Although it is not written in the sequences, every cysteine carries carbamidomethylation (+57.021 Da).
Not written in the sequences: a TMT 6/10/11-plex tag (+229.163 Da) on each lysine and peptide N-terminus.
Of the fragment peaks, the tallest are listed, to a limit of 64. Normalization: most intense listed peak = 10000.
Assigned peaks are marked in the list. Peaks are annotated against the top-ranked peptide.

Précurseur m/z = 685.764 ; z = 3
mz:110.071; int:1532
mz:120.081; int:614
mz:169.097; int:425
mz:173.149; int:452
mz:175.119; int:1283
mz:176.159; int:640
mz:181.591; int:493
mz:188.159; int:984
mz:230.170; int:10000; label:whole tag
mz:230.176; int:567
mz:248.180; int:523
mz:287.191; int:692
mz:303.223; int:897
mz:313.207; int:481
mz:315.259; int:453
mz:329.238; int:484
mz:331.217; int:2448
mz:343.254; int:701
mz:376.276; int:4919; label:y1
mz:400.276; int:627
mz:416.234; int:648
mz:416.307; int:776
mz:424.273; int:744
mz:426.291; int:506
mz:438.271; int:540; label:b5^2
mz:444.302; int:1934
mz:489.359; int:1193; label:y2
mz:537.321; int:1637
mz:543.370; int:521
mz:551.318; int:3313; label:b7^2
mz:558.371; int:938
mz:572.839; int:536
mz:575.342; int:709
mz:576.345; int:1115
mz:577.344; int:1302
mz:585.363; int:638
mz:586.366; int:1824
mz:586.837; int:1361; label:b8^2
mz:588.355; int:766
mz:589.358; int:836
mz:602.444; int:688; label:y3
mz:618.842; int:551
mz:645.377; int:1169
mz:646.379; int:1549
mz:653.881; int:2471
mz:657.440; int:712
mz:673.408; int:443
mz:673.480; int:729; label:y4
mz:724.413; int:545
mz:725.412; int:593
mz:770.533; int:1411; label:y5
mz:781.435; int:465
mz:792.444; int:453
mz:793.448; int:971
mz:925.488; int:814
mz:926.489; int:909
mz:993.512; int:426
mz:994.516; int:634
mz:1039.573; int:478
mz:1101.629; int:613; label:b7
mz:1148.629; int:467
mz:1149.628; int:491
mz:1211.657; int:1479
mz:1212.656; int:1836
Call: KGGSSPEALPALLK
Match probability: 99%
Modified residues: only the fixed ones; Explained intensity: 34%; Neutral mass: 2054.270 Da; Residues the ladder does not order: K1-S5, P6-E7

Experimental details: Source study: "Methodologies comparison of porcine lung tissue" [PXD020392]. This one is from Sus scrofa domesticus. Sample conditions: material: lung tissue; tmt mix: control and hydrogen sulfide inhalation lung samples; fraction: fraction 4. Enzyme used for proteolysis: trypsin. Instrument and fragmentation method: Orbitrap Fusion Lumos, HCD.